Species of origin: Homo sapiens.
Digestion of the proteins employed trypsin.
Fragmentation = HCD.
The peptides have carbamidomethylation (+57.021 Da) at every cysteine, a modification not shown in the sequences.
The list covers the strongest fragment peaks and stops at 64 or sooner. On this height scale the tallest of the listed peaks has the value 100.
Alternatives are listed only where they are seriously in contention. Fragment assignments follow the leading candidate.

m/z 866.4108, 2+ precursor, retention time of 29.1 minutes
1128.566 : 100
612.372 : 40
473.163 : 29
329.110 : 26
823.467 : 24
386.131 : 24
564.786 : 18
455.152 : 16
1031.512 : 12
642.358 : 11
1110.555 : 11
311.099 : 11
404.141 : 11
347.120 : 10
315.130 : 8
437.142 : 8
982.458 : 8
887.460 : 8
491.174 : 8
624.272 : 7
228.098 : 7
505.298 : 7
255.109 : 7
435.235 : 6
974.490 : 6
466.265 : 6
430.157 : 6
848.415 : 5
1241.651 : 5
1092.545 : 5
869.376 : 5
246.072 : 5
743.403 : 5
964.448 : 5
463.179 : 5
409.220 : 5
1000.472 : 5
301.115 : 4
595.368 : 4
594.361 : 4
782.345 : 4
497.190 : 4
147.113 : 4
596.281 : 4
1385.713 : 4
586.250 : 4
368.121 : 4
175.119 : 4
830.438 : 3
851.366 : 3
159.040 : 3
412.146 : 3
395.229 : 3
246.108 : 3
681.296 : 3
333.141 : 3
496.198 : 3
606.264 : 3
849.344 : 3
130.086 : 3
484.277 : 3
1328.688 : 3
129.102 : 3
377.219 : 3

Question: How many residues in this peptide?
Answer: Peptide length = 18 residues.

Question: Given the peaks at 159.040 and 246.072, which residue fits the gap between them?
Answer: The separation is 87.032, consistent with serine (S) at residue mass 87.032.

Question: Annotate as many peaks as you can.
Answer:
129.102 → y1-H2O
130.086 → y1-NH3
147.113 → y1
159.040 → b1
228.098 → internal-STG-H2O
246.072 → b2
246.108 → internal-STG
329.110 → b3-H2O
333.141 → internal-STGS
347.120 → b3
386.131 → b4-H2O
404.141 → b4
463.179 → a5
473.163 → b5-H2O
491.174 → b5
505.298 → y5
564.786 → y12^2+
586.250 → b6-H2O
642.358 → y6
743.403 → y7
830.438 → y8
887.460 → y9
974.490 → y10
1031.512 → y11
1110.555 → y12-H2O
1128.566 → y12
1241.651 → y13
1328.688 → y14
1385.713 → y15

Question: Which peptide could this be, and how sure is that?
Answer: (+43.01)-DSTGSLPGSGSTHGTSLK
P(correct): 99%

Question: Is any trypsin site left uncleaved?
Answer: No, none.

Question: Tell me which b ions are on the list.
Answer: b1, b2, b3, b4 and b5.